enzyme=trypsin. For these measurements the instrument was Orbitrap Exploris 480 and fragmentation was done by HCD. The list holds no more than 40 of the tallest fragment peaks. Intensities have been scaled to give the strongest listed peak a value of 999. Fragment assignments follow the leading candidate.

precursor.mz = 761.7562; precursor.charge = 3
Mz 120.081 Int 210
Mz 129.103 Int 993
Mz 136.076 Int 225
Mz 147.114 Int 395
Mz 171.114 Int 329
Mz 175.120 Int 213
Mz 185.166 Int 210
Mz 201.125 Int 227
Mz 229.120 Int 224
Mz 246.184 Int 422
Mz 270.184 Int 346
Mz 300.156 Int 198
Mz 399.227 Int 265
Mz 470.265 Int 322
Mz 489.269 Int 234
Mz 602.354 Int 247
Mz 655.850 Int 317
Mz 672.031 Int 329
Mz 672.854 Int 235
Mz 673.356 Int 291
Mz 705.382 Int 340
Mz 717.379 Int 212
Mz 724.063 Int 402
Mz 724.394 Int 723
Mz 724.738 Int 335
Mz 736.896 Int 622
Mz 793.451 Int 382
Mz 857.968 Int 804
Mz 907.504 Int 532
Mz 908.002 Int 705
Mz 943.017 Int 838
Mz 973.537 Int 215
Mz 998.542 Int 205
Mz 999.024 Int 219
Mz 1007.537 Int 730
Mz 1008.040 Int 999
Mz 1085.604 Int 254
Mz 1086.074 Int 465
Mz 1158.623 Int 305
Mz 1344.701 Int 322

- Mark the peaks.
  129.103 is y1-H2O; 147.114 is y1; 171.114 is b2; 201.125 is int(VE-CO); 229.120 is int(VE); 246.184 is y2; 270.184 is b3; 300.156 is int(VEA); 399.227 is b4; 470.265 is b5; 489.269 is y5; 602.354 is y6; 672.031 is y19^3+; 672.854 is y13^2+; 673.356 is y13^2+ isotope; 717.379 is y7; 724.063 is y21^3+; 724.394 is y21^3+ isotope; 736.896 is y14^2+; 793.451 is y15^2+; 857.968 is y16^2+; 907.504 is y17^2+; 908.002 is y17^2+ isotope; 943.017 is y18^2+; 973.537 is y10; 998.542 is y19-H2O^2+; 999.024 is y19-NH3^2+; 1007.537 is y19^2+; 1008.040 is y19^2+ isotope; 1158.623 is y12; 1344.701 is y13

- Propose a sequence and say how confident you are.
  * LGVEAVELKWGQGAKDIGGEVK, probability 0.99